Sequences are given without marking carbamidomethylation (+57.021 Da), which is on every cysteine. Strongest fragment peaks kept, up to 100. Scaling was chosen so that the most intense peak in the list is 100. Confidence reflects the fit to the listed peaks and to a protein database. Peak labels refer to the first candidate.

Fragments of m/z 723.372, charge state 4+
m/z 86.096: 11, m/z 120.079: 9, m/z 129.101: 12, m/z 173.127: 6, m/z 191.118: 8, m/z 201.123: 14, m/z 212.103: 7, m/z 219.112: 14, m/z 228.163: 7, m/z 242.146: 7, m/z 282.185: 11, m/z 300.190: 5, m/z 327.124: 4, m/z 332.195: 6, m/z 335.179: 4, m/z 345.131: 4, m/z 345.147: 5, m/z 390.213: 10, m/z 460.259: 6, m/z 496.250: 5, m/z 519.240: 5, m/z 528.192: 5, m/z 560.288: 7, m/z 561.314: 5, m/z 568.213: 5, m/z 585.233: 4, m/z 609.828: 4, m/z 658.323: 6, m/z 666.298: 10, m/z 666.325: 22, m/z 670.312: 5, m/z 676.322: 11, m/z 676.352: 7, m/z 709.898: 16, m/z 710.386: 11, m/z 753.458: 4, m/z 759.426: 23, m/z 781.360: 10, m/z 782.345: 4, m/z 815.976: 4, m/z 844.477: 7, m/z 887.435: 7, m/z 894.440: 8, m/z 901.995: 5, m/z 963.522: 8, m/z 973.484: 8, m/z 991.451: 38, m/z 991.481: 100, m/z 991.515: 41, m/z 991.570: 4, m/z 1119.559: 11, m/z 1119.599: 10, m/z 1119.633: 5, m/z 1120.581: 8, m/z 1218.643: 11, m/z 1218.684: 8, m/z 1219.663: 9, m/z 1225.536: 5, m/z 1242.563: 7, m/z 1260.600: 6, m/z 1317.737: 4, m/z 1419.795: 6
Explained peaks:
991.481  y8
759.426  y13^2+
666.325  y5
709.898  y12^2+
201.123  int. VT
219.112  b2
1218.643  y10
1119.559  y9
676.322  b6
86.096  L/I immonium
390.213  y3
781.360  y6
120.079  F immonium
973.484  y8-18
894.440  y7
191.118  a2
844.477  y15^2+
1242.563  b12-18
560.288  y9^2+
887.435  b8
212.103  int. PN
658.323  b6-18
332.195  b3
460.259  b4
496.250  y8^2+
901.995  y16^2+
561.314  b5
609.828  y10^2+
585.233  int. PNSNDG
1317.737  y11
815.976  y14^2+
ID: FAIQTDPNSNDGLVTVVKPIDFETNR
ID confidence: 99%
Other candidates: none found
Modified residues: none
Molecular formula: C127H200N34O43
Calculated mass: 2889.4509 Da
Intensity explained: 58%
Backbone bonds with an ion: 19 of 25
Species: Homo sapiens
Measured neutral mass: 2889.459 Da
Order taken from the database: F1-A2, P7-N8, S9-N10, F22-E23, T24-R26

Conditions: The sample under study is from Homo sapiens. Fibroblast protein digest analysed without prefractionation on a 2 m monolithic silica C18 capillary column, TripleTOF 5600; searched with ProteinPilot, X!Tandem and Comet against UniProt/Swiss-Prot human, 1% FDR by target-decoy. The sample: strain: TIG-120; material: dermal fibroblast cells. Proteins were proteolysed with trypsin. Instrument: TripleTOF 5600.